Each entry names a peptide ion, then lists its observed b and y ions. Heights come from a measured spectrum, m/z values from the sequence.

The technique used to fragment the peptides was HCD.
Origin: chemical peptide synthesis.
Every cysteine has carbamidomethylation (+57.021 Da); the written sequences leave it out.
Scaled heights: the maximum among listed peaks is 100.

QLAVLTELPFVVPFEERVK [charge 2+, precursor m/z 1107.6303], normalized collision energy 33
242.150	45% <b2>
313.187	65% <b3>
402.282	10% <y3>
412.255	41% <b4>
525.340	12% <b5>
531.325	20% <y4>
626.387	6% <b6>
660.367	4% <y5>
673.877	2% <y11 2+>
755.430	18% <b7>
868.514	8% <b8>
904.489	76% <y7>
1003.557	25% <y8>
1102.625	8% <y9>
1249.694	6% <y10>
1346.747	100% <y11>
1459.831	14% <y12>
1689.921	8% <y14>

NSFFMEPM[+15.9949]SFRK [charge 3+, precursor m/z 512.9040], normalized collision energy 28
147.113	11% <y1>
202.082	28% <b2>
303.214	4% <y2>
349.151	17% <b3>
391.205	59% <y6 2+>
450.282	1% <y3>
455.726	12% <y7 2+>
496.219	3% <b4>
521.246	49% <y8 2+>
537.314	9% <y4>
594.781	100% <y9 2+>
668.315	51% <y10 2+>
711.831	20% <y11 2+>
781.403	47% <y6>
910.445	13% <y7>
1041.486	9% <y8>
1188.554	2% <y9>

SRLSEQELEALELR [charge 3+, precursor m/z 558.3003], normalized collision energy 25
175.119	4% <y1>
244.140	5% <b2>
265.668	5% <y4 2+>
288.203	19% <y2>
301.187	2% <y5 2+>
351.182	10% <b6 2+>
357.224	2% <b3>
415.704	32% <b7 2+>
417.246	33% <y3>
422.250	8% <y7 2+>
444.257	5% <b4>
472.246	16% <b8 2+>
530.330	44% <y4>
536.767	14% <b9 2+>
572.286	11% <b10 2+>
573.299	20% <b5>
601.367	84% <y5>
701.358	24% <b6>
730.409	100% <y6>
830.400	93% <b7>
843.493	25% <y7>
943.484	21% <b8>
972.536	8% <y8>
1072.527	8% <b9>
1143.564	8% <b10>